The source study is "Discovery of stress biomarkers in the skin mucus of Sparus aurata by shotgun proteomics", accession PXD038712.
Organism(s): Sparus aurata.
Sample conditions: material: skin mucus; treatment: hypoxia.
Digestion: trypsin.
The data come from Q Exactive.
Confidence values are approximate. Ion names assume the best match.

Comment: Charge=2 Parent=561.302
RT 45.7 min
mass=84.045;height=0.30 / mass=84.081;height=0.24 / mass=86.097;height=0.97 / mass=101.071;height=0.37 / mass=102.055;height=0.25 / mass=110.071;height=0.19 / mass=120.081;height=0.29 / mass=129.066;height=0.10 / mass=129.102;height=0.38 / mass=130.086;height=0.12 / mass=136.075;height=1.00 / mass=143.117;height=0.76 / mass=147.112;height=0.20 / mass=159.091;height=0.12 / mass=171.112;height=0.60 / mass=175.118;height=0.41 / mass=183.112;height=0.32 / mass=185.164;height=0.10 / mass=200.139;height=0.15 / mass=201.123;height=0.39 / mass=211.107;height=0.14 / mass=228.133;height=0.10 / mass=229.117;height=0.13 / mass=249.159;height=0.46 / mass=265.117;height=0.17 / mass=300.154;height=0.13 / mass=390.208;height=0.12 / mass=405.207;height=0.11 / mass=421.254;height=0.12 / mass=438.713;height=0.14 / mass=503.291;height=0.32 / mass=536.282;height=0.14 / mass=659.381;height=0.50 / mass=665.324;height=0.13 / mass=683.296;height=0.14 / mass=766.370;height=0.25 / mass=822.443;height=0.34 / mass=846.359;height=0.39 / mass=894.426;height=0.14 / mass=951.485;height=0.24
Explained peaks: imm. E-H2O = 84.045, imm. L/I = 86.097, imm. Q = 101.071, imm. E = 102.055, imm. Y = 136.075, a(2) = 143.117, b(2) = 171.112, y(1) = 175.118, internal VE-CO = 201.123, internal VE-H2O = 211.107, internal VE = 229.117, b(3) = 300.154, y(3) = 390.208, y(4) = 503.291, y(6) = 659.381, y(7) = 822.443, y(8) = 951.485
Likeliest peptide: AVEYGVIQSR
Conf.: secure, 99%
Modified residues: none | Monoisotopic mass: 1120.5877 Da | Explained intensity: 61% | Bonds covered: 6 of 9 | From protein: Unc-45 myosin chaperone A (UNC45A, A0A671Y9B2) | Position in protein: 922-931 | Order taken from the database: A1-V2, G5-V6, Q8-S9